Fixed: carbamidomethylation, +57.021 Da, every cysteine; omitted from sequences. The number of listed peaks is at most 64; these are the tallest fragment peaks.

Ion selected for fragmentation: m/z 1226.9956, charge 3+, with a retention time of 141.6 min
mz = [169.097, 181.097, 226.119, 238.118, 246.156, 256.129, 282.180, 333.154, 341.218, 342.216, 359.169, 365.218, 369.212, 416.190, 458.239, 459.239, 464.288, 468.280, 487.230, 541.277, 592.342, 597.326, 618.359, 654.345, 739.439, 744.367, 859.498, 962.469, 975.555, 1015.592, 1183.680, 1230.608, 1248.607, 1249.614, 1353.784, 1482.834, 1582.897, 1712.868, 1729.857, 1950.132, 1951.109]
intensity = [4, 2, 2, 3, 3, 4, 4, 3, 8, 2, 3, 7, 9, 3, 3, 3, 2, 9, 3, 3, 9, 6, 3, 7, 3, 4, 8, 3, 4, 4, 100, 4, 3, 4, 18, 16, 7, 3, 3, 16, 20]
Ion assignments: y12 1183.680; y14 1353.784; y20 1950.132; y15 1482.834; y12(2+) 592.342; internal PTGL 369.212; internal PTGLV 468.280; y8 859.498; internal VQI 341.218; internal PTGLVE 597.326; b12-H2O 1230.608; internal PTG 256.129; internal PAI 282.180; y10 1015.592; internal AP 169.097; b12+i 1249.614; y20(2+) 975.555; b12 1248.607; b17-NH3 1712.868; b9 962.469; internal PFNV 458.239; y6 618.359; b5-H2O 487.230; internal PTG-H2O 238.118; internal PFN 359.169; b4-H2O 416.190; y2 246.156; b3 333.154; y3-NH3 342.216; internal QP 226.119
Leading candidate: FNATAPFNVTGQPAITVPTGLVEGLPAGVQIATSLAR
Confidence: 0.90
Elemental formula: C166H268N44O50 | Theoretical neutral mass: 3677.9781 Da | Error: -3.6 ppm | Share of listed intensity explained: 80% | Source protein: 6-aminohexanoate-cyclic-dimer hydrolase (nylA, Q5LQG3) | Location: 414-450 | Organism: Ruegeria pomeroyi | Residues the ladder does not order: F1-A3, T4-V9, T10-Q12, P13-V17, P18-V22, G24-L25, P26-A27, G28-V29, Q30-I31, A32-L35, A36-R37

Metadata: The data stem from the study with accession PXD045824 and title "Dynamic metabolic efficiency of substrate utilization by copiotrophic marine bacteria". The study's record names Alteromonas macleodii and Ruegeria pomeroyi DSS-3. Sample conditions: strain: DSS-3; material: cells; medium: acetate. Digest: trypsin. Analysis was carried out on Orbitrap Fusion.